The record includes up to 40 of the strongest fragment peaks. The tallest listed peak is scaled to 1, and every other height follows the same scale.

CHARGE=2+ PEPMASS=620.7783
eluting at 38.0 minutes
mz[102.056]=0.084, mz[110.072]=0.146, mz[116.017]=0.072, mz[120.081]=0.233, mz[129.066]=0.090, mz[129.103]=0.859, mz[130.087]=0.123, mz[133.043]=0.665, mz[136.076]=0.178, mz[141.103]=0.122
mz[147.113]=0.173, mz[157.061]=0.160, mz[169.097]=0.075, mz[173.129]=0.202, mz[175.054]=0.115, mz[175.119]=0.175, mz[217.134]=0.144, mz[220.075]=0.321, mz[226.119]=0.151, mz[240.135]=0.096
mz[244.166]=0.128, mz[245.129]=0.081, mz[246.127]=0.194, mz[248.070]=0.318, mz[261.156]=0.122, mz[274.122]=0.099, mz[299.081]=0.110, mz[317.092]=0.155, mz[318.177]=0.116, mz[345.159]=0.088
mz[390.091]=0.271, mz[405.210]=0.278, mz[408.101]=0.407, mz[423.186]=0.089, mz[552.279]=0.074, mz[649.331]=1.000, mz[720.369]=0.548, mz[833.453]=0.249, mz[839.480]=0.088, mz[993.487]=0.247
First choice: C[+57.0215]SC[+57.0215]LAPFSGNK (99%)
Modified residues: carbamidomethylation on C1 and carbamidomethylation on C3; Precursor mass error: +3.6 ppm; Intensity explained: 77%; Protein match: Factor VII-activating protease (HABP2, Q14520); Position in protein: 97-107; Organism: Homo sapiens; Residues the ladder does not order: C1-S2
Ion assignments:
649.33 y6
129.10 y1-H2O
133.04 a1
720.37 y7
408.10 b3
220.08 a2
248.07 b2
405.21 y4
390.09 b3-H2O
833.45 y8
993.49 y9
120.08 imm F
246.13 C[+57.0215]L-CO internal
147.11 y1
217.13 PF-CO internal
130.09 y1-NH3
141.10 AP-CO internal
261.16 y2
318.18 y3
274.12 C[+57.0215]L internal
345.16 C[+57.0215]LA internal
245.13 PF internal
169.10 AP internal
552.28 y5

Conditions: Sampled organism(s): Homo sapiens. Recorded for this sample: material: plasma; extract: strong anion exchange eluate, 1.6 M NaCl, chondroitinase ABC; method: Q Exactive, HCD. MS2 fragmentation method: HCD.